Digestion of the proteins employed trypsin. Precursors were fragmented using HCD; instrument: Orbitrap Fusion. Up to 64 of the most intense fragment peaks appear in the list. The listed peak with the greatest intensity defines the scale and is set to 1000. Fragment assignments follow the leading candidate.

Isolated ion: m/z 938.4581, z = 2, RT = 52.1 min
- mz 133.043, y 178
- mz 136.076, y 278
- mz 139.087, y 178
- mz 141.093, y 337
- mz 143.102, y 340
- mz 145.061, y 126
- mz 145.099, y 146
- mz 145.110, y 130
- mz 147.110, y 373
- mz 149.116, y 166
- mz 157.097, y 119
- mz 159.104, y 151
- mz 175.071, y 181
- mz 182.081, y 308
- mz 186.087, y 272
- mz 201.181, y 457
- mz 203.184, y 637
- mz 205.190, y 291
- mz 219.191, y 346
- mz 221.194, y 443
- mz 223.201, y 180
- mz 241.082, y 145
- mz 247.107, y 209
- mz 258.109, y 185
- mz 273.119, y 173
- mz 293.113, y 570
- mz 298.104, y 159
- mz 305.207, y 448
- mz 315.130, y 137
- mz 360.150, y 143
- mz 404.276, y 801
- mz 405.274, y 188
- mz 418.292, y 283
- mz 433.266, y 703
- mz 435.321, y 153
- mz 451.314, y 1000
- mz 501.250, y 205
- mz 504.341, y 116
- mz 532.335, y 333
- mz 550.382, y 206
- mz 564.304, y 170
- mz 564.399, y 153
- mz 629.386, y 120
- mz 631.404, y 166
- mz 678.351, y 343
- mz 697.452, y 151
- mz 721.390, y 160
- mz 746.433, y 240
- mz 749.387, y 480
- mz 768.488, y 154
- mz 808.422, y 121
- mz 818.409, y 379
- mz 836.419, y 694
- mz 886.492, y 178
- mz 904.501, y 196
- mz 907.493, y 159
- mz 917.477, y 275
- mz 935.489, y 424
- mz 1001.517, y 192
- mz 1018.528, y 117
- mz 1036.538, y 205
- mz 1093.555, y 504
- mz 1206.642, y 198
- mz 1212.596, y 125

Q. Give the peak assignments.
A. 182.081: y1, 404.276: b1, 564.304: b2, 678.351: b3, 749.387: b4, 836.419: b5, 935.489: b6, 1036.538: b7, 1093.555: b8, 1206.642: b9, 293.113: y2-H2O, 818.409: b5-H2O, 917.477: b6-H2O, 1018.528: b7-H2O, 721.390: a4, 808.422: a5, 907.493: a6, 273.119: int(NAS), 315.130: int(GQE), 360.150: int(SSGQ), 133.043: immonium C(cam), 136.076: immonium Y

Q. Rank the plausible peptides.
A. [iTRAQ8plex]-VC[Carbamidomethyl]NASVTGLSSGQEY, 99%

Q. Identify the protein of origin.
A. Titin (A0A480SN35), residues 19042 to 19056; number of other genes with the same peptide: 19.

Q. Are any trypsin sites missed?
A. No site was missed.

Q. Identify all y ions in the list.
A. y1.

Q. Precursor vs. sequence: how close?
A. Since the calculated m/z is 938.4566, the error works out to +1.6 ppm.